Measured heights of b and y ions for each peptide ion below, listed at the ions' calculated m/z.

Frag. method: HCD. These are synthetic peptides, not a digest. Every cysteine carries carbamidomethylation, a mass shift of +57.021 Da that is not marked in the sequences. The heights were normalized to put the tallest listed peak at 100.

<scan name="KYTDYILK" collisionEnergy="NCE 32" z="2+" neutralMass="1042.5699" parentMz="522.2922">
<ms2>
  <pt mz="147.113" intensity="80" label="y(1)"/>
  <pt mz="260.197" intensity="64" label="y(2)"/>
  <pt mz="292.166" intensity="16" label="b(2)"/>
  <pt mz="373.281" intensity="18" label="y(3)"/>
  <pt mz="508.240" intensity="16" label="b(4)"/>
  <pt mz="536.344" intensity="31" label="y(4)"/>
  <pt mz="651.371" intensity="13" label="y(5)"/>
  <pt mz="671.304" intensity="27" label="b(5)"/>
  <pt mz="752.419" intensity="76" label="y(6)"/>
  <pt mz="784.388" intensity="31" label="b(6)"/>
  <pt mz="897.472" intensity="18" label="b(7)"/>
  <pt mz="915.482" intensity="100" label="y(7)"/>
</ms2>
</scan>

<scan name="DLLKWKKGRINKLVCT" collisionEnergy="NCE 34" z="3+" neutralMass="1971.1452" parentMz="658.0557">
<ms2>
  <pt mz="120.066" intensity="26" label="y(1)"/>
  <pt mz="229.118" intensity="80" label="b(2)"/>
  <pt mz="280.096" intensity="100" label="y(2)"/>
  <pt mz="342.202" intensity="15" label="b(3)"/>
  <pt mz="379.165" intensity="6" label="y(3)"/>
  <pt mz="492.249" intensity="2" label="y(4)"/>
  <pt mz="530.800" intensity="3" label="y(9)²⁺"/>
  <pt mz="563.348" intensity="8" label="b(9)²⁺"/>
  <pt mz="594.848" intensity="6" label="y(10)²⁺"/>
  <pt mz="619.890" intensity="3" label="b(10)²⁺"/>
  <pt mz="656.377" intensity="9" label="b(5)"/>
  <pt mz="740.959" intensity="24" label="b(12)²⁺"/>
  <pt mz="751.935" intensity="25" label="y(12)²⁺"/>
  <pt mz="797.501" intensity="24" label="b(13)²⁺"/>
  <pt mz="815.982" intensity="16" label="y(13)²⁺"/>
  <pt mz="847.035" intensity="24" label="b(14)²⁺"/>
  <pt mz="872.524" intensity="7" label="y(14)²⁺"/>
  <pt mz="927.051" intensity="2" label="b(15)²⁺"/>
  <pt mz="1060.593" intensity="2" label="y(9)"/>
  <pt mz="1188.688" intensity="4" label="y(10)"/>
</ms2>
</scan>

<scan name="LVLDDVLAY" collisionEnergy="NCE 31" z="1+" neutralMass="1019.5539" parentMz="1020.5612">
<ms2>
  <pt mz="182.081" intensity="2" label="y(1)"/>
  <pt mz="213.160" intensity="64" label="b(2)"/>
  <pt mz="253.118" intensity="4" label="y(2)"/>
  <pt mz="326.244" intensity="24" label="b(3)"/>
  <pt mz="366.202" intensity="2" label="y(3)"/>
  <pt mz="441.271" intensity="24" label="b(4)"/>
  <pt mz="465.271" intensity="1" label="y(4)"/>
  <pt mz="556.298" intensity="100" label="b(5)"/>
  <pt mz="655.366" intensity="42" label="b(6)"/>
  <pt mz="768.450" intensity="5" label="b(7)"/>
  <pt mz="839.487" intensity="2" label="b(8)"/>
</ms2>
</scan>

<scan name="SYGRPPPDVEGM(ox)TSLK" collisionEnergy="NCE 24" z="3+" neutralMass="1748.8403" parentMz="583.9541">
<ms2>
  <pt mz="147.113" intensity="4" label="y(1)"/>
  <pt mz="251.103" intensity="16" label="b(2)"/>
  <pt mz="260.197" intensity="2" label="y(2)"/>
  <pt mz="281.143" intensity="4" label="b(5)²⁺"/>
  <pt mz="329.669" intensity="12" label="b(6)²⁺"/>
  <pt mz="347.229" intensity="2" label="y(3)"/>
  <pt mz="378.195" intensity="5" label="b(7)²⁺"/>
  <pt mz="391.192" intensity="3" label="y(7)²⁺"/>
  <pt mz="435.709" intensity="12" label="b(8)²⁺"/>
  <pt mz="440.726" intensity="7" label="y(8)²⁺"/>
  <pt mz="448.277" intensity="3" label="y(4)"/>
  <pt mz="464.225" intensity="18" label="b(4)"/>
  <pt mz="485.243" intensity="22" label="b(9)²⁺"/>
  <pt mz="546.766" intensity="1" label="y(10)²⁺"/>
  <pt mz="549.764" intensity="14" label="b(10)²⁺"/>
  <pt mz="561.278" intensity="2" label="b(5)"/>
  <pt mz="578.275" intensity="8" label="b(11)²⁺"/>
  <pt mz="595.292" intensity="4" label="y(11)²⁺"/>
  <pt mz="643.818" intensity="17" label="y(12)²⁺"/>
  <pt mz="651.793" intensity="1" label="b(12)²⁺"/>
  <pt mz="652.333" intensity="37" label="y(6)"/>
  <pt mz="721.869" intensity="2" label="y(13)²⁺"/>
  <pt mz="750.380" intensity="100" label="y(14)²⁺"/>
  <pt mz="781.376" intensity="40" label="y(7)"/>
  <pt mz="802.375" intensity="1" label="b(15)²⁺"/>
  <pt mz="831.911" intensity="6" label="y(15)²⁺"/>
  <pt mz="870.410" intensity="35" label="b(8)"/>
  <pt mz="880.444" intensity="8" label="y(8)"/>
  <pt mz="969.479" intensity="10" label="b(9)"/>
  <pt mz="995.471" intensity="7" label="y(9)"/>
  <pt mz="1092.524" intensity="5" label="y(10)"/>
</ms2>
</scan>

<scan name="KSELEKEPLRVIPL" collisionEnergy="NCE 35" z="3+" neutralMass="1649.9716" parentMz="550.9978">
<ms2>
  <pt mz="132.102" intensity="3" label="y(1)"/>
  <pt mz="216.134" intensity="2" label="b(2)"/>
  <pt mz="229.155" intensity="100" label="y(2)"/>
  <pt mz="342.239" intensity="1" label="y(3)"/>
  <pt mz="345.177" intensity="3" label="b(3)"/>
  <pt mz="404.276" intensity="5" label="y(7)²⁺"/>
  <pt mz="422.724" intensity="6" label="b(7)²⁺"/>
  <pt mz="458.261" intensity="5" label="b(4)"/>
  <pt mz="587.304" intensity="11" label="b(5)"/>
  <pt mz="597.408" intensity="2" label="y(5)"/>
  <pt mz="605.843" intensity="20" label="b(10)²⁺"/>
  <pt mz="655.377" intensity="26" label="b(11)²⁺"/>
  <pt mz="710.492" intensity="4" label="y(6)"/>
  <pt mz="711.919" intensity="45" label="b(12)²⁺"/>
  <pt mz="715.398" intensity="6" label="b(6)"/>
  <pt mz="761.946" intensity="3" label="y(13)²⁺"/>
  <pt mz="807.545" intensity="50" label="y(7)"/>
  <pt mz="844.441" intensity="4" label="b(7)"/>
  <pt mz="936.588" intensity="6" label="y(8)"/>
  <pt mz="1064.683" intensity="2" label="y(9)"/>
</ms2>
</scan>

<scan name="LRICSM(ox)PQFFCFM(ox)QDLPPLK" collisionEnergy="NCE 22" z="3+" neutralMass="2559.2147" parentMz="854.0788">
<ms2>
  <pt mz="147.113" intensity="13" label="y(1)"/>
  <pt mz="357.250" intensity="8" label="y(3)"/>
  <pt mz="454.302" intensity="100" label="y(4)"/>
  <pt mz="479.257" intensity="2" label="y(8)²⁺"/>
  <pt mz="501.747" intensity="13" label="b(8)²⁺"/>
  <pt mz="552.792" intensity="5" label="y(9)²⁺"/>
  <pt mz="567.386" intensity="6" label="y(5)"/>
  <pt mz="575.281" intensity="22" label="b(9)²⁺"/>
  <pt mz="632.807" intensity="10" label="y(10)²⁺"/>
  <pt mz="648.815" intensity="12" label="b(10)²⁺"/>
  <pt mz="682.413" intensity="3" label="y(6)"/>
  <pt mz="706.341" intensity="9" label="y(11)²⁺"/>
  <pt mz="728.830" intensity="8" label="b(11)²⁺"/>
  <pt mz="777.375" intensity="27" label="b(6)"/>
  <pt mz="779.875" intensity="5" label="y(12)²⁺"/>
  <pt mz="802.365" intensity="6" label="b(12)²⁺"/>
  <pt mz="810.472" intensity="5" label="y(7)"/>
  <pt mz="875.882" intensity="4" label="b(13)²⁺"/>
  <pt mz="892.431" intensity="17" label="y(14)²⁺"/>
  <pt mz="939.912" intensity="3" label="b(14)²⁺"/>
  <pt mz="957.507" intensity="8" label="y(8)"/>
  <pt mz="965.949" intensity="3" label="y(15)²⁺"/>
  <pt mz="997.425" intensity="21" label="b(15)²⁺"/>
  <pt mz="1002.486" intensity="7" label="b(8)"/>
  <pt mz="1053.967" intensity="65" label="b(16)²⁺"/>
  <pt mz="1104.576" intensity="11" label="y(9)"/>
  <pt mz="1149.554" intensity="11" label="b(9)"/>
  <pt mz="1207.562" intensity="12" label="b(19)²⁺"/>
  <pt mz="1264.606" intensity="15" label="y(10)"/>
  <pt mz="1296.623" intensity="4" label="b(10)"/>
  <pt mz="1411.675" intensity="9" label="y(11)"/>
  <pt mz="1558.743" intensity="4" label="y(12)"/>
</ms2>
</scan>

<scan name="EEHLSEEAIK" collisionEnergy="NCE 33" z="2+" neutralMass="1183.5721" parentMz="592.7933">
<ms2>
  <pt mz="147.113" intensity="61" label="y(1)"/>
  <pt mz="259.092" intensity="4" label="b(2)"/>
  <pt mz="260.197" intensity="21" label="y(2)"/>
  <pt mz="331.234" intensity="15" label="y(3)"/>
  <pt mz="396.151" intensity="51" label="b(3)"/>
  <pt mz="427.680" intensity="2" label="b(7)²⁺"/>
  <pt mz="460.277" intensity="10" label="y(4)"/>
  <pt mz="463.751" intensity="100" label="y(8)²⁺"/>
  <pt mz="509.235" intensity="14" label="b(4)"/>
  <pt mz="528.272" intensity="7" label="y(9)²⁺"/>
  <pt mz="589.319" intensity="8" label="y(5)"/>
  <pt mz="596.267" intensity="11" label="b(5)"/>
  <pt mz="676.351" intensity="71" label="y(6)"/>
  <pt mz="725.310" intensity="5" label="b(6)"/>
  <pt mz="789.435" intensity="52" label="y(7)"/>
  <pt mz="854.353" intensity="17" label="b(7)"/>
  <pt mz="925.390" intensity="31" label="b(8)"/>
  <pt mz="926.494" intensity="12" label="y(8)"/>
  <pt mz="1038.474" intensity="5" label="b(9)"/>
</ms2>
</scan>

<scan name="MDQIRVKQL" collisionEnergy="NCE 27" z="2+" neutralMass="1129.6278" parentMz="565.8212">
<ms2>
  <pt mz="132.102" intensity="4" label="y(1)"/>
  <pt mz="247.075" intensity="13" label="b(2)"/>
  <pt mz="260.160" intensity="22" label="y(2)"/>
  <pt mz="375.133" intensity="18" label="b(3)"/>
  <pt mz="388.255" intensity="9" label="y(3)"/>
  <pt mz="436.245" intensity="5" label="b(7)²⁺"/>
  <pt mz="442.787" intensity="31" label="y(7)²⁺"/>
  <pt mz="487.324" intensity="4" label="y(4)"/>
  <pt mz="488.217" intensity="3" label="b(4)"/>
  <pt mz="500.274" intensity="86" label="b(8)²⁺"/>
  <pt mz="643.425" intensity="21" label="y(5)"/>
  <pt mz="644.318" intensity="13" label="b(5)"/>
  <pt mz="743.387" intensity="15" label="b(6)"/>
  <pt mz="756.509" intensity="16" label="y(6)"/>
  <pt mz="871.482" intensity="100" label="b(7)"/>
  <pt mz="884.568" intensity="17" label="y(7)"/>
  <pt mz="999.595" intensity="24" label="y(8)"/>
</ms2>
</scan>

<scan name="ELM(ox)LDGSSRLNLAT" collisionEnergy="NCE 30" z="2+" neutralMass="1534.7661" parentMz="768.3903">
<ms2>
  <pt mz="120.066" intensity="19" label="y(1)"/>
  <pt mz="191.103" intensity="17" label="y(2)"/>
  <pt mz="243.134" intensity="24" label="b(2)"/>
  <pt mz="390.169" intensity="67" label="b(3)"/>
  <pt mz="503.253" intensity="7" label="b(4)"/>
  <pt mz="616.801" intensity="19" label="b(11)²⁺"/>
  <pt mz="618.280" intensity="5" label="b(5)"/>
  <pt mz="673.343" intensity="10" label="b(12)²⁺"/>
  <pt mz="687.415" intensity="7" label="y(6)"/>
  <pt mz="708.861" intensity="7" label="b(13)²⁺"/>
  <pt mz="774.447" intensity="19" label="y(7)"/>
  <pt mz="861.479" intensity="19" label="y(8)"/>
  <pt mz="918.500" intensity="100" label="y(9)"/>
  <pt mz="1005.467" intensity="10" label="b(9)"/>
  <pt mz="1033.527" intensity="98" label="y(10)"/>
  <pt mz="1118.551" intensity="7" label="b(10)"/>
  <pt mz="1146.611" intensity="79" label="y(11)"/>
  <pt mz="1232.594" intensity="14" label="b(11)"/>
  <pt mz="1293.647" intensity="12" label="y(12)"/>
  <pt mz="1345.678" intensity="5" label="b(12)"/>
</ms2>
</scan>